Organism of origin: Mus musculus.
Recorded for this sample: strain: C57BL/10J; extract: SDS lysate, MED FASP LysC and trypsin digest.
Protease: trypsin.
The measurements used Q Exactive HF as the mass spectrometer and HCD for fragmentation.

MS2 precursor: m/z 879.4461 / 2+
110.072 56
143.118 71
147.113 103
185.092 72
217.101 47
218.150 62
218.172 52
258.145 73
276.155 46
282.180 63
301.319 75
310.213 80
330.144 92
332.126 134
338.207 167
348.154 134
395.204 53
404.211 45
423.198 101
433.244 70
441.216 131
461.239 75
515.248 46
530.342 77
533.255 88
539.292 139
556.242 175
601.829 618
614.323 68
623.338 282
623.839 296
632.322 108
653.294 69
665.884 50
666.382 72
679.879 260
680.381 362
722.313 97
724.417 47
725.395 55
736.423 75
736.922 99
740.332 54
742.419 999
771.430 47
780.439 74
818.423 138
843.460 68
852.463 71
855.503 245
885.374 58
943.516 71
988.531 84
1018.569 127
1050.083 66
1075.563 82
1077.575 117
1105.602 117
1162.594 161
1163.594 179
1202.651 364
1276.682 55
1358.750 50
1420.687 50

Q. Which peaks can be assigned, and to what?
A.
y1	147.11
internal PS	185.09
internal IC	217.10
y2-NH3	258.15
a3	310.21
internal PSY-H2O	330.14
internal ICD	332.13
b3	338.21
internal PSY	348.15
b4	441.22
internal PSYI	461.24
y4	530.34
b5	556.24
y10²⁺	601.83
b6	653.29
b7-H2O	722.31
y6-NH3	725.40
b7	740.33
y6	742.42
y7	855.50
b8-H2O	885.37
y8	1018.57
y9	1105.60
y10	1202.65
y12	1420.69

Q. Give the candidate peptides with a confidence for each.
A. (pyro)-QLICDPSYIPDRVQK (99%)
Further peaks fit a co-eluting peptide: AVDHINSRIAPALISSGISVVEQEK/3 at m/z 878.48, with y2 276.16, y3 404.21, b4 423.20, y4 533.26, y5 632.32, y7 818.42, y9 988.53, y10 1075.56, b10 1077.58, y11 1162.59, b13 1358.75